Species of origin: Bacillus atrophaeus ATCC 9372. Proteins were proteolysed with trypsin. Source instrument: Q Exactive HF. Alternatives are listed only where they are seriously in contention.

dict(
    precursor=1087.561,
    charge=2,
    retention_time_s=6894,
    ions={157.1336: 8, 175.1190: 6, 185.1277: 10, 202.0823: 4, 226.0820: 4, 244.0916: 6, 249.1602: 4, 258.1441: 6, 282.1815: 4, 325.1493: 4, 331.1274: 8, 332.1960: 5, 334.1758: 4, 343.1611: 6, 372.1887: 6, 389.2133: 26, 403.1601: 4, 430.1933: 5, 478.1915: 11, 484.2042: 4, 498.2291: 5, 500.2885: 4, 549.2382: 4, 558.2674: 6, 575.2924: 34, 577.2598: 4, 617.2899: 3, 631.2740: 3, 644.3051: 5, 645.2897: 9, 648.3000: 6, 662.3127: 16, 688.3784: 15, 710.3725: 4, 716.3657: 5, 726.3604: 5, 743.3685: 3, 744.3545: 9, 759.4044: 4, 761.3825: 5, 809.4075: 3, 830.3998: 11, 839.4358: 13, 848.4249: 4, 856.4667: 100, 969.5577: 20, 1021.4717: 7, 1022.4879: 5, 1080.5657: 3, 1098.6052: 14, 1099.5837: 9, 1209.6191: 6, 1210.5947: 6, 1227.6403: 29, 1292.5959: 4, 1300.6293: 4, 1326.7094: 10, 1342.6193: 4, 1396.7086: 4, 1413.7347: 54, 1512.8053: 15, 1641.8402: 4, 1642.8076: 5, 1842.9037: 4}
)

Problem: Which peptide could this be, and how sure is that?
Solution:
1. AIFSNEVSVEELPALWNQK (0.99)

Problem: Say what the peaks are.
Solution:
y(3)	389.2133
y(4)	575.2924
y(5)	688.3784
y(6)	759.4044
y(7)	856.4667
y(8)	969.5577
y(9)	1098.6052
y(10)	1227.6403
y(11)	1326.7094
y(12)	1413.7347
y(13)	1512.8053
y(14)	1641.8402
y(16)	1842.9037
b(2)	185.1277
b(3)	332.1960
b(6)	662.3127
b(7)	761.3825
b(8)	848.4249
y(2)-NH3	258.1441
y(3)-NH3	372.1887
y(4)-NH3	558.2674
y(7)-NH3	839.4358
y(9)-H2O	1080.5657
y(10)-H2O	1209.6191
y(10)-NH3	1210.5947
y(12)-NH3	1396.7086
b(6)-H2O	644.3051
b(6)-NH3	645.2897
b(7)-H2O	743.3685
b(7)-NH3	744.3545
b(8)-H2O	830.3998
b(12)-H2O	1300.6293
a(2)	157.1336
SN internal	202.0823
NE-H2O internal	226.0820
NE internal	244.0916
LPA internal	282.1815
NEV-H2O internal	325.1493
NEV internal	343.1611
SNEV internal	430.1933
FSNE internal	478.1915

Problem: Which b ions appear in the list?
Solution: b2, b3, b6, b7 and b8.